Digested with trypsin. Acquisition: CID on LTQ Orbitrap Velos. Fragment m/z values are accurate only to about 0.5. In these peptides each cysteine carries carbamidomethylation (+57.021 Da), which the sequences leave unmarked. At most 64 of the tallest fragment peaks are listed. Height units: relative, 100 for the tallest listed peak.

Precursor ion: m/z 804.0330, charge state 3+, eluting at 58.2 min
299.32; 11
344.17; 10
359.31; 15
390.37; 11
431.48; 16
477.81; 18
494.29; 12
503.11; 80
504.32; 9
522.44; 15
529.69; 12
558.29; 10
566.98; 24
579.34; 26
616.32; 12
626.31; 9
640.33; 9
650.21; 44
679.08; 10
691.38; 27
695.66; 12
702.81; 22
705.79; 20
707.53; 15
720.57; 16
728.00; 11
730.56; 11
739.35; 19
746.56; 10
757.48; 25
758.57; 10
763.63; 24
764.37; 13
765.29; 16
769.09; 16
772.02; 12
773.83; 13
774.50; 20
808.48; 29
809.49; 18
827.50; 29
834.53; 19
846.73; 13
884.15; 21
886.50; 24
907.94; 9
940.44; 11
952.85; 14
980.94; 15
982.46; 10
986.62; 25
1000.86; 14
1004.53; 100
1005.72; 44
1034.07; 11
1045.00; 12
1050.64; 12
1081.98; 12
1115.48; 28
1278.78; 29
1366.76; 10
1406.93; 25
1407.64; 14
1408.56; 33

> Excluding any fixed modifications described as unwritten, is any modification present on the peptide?
Modifications to report: none.

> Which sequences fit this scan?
{"YYSTEIQDDYQPVTQQEFR": "99%"}

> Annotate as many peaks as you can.
y8^2 at 503.11; y9^2 at 566.98; y4 at 579.34; b5-H2O at 626.31; y11^2 at 705.79; y5 at 707.53; b6-H2O at 739.35; b6 at 757.48; b6 iso1 at 758.57; y12^2 at 763.63; y6 at 808.48; y6 iso1 at 809.49; y13^2 at 827.50; y14^2 at 884.15; b8-H2O at 982.46; y8-H2O at 986.62; y8 at 1004.53; y8 iso1 at 1005.72; b17^2 at 1045.00; b9 at 1115.48